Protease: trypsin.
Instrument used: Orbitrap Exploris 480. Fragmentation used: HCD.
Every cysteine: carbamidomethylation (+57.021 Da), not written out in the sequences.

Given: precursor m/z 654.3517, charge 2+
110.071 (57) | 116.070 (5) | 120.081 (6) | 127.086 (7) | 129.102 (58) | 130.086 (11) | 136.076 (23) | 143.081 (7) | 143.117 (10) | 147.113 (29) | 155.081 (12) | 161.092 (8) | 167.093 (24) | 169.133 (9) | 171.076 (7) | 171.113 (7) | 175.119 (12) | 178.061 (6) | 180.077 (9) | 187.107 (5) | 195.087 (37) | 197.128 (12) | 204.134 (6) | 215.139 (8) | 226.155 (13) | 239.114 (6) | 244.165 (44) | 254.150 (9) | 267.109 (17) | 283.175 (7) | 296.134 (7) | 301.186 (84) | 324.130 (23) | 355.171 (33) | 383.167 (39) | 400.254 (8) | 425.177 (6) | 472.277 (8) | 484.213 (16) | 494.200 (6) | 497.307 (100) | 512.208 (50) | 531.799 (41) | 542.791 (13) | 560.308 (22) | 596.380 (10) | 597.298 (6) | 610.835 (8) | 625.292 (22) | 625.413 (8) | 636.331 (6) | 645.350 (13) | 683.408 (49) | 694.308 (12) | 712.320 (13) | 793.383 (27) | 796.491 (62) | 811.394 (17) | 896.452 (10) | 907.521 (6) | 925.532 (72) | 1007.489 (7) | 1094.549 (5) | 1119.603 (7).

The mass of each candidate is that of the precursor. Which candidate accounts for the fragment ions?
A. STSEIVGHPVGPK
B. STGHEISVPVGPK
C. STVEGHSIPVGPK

Choice B, STGHEISVPVGPK. Matched b and y ions per candidate: 9 for A, 18 for B and 9 for C.

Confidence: confident
Peaks accounted for:
147.113	y1 +K
244.165	y2 +P
301.186	y3 +G
400.254	y4 +V
497.307	y5 +P
596.380	y6 +V
683.408	y7 +S
796.491	y8 +I
925.532	y9 +E
531.799	y10^2 +H
1119.603	y11 +G
560.308	y11^2
610.835	y12^2 +T
383.167	b4
512.208	b5 +E
625.292	b6 +I
712.320	b7 +S
811.394	b8 +V
129.102	y1-H2O
130.086	y1-NH3
226.155	y2-H2O
283.175	y3-H2O
907.521	y9-H2O
171.076	b2-H2O
494.200	b5-H2O
694.308	b7-H2O
793.383	b8-H2O
161.092	a2
355.171	a4
484.213	a5
597.298	a6
645.350	precursor-H2O^2
127.086	int(GP-CO)
155.081	int(GP)
167.093	int(GH-CO)
169.133	int(VP-CO)
187.107	int(SV)
195.087	int(GH)
197.128	int(VP)
239.114	int(HE-CO)
254.150	int(PVG)
267.109	int(HE)
296.134	int(TGH)
324.130	int(GHE)
425.177	int(TGHE)
110.071	immonium H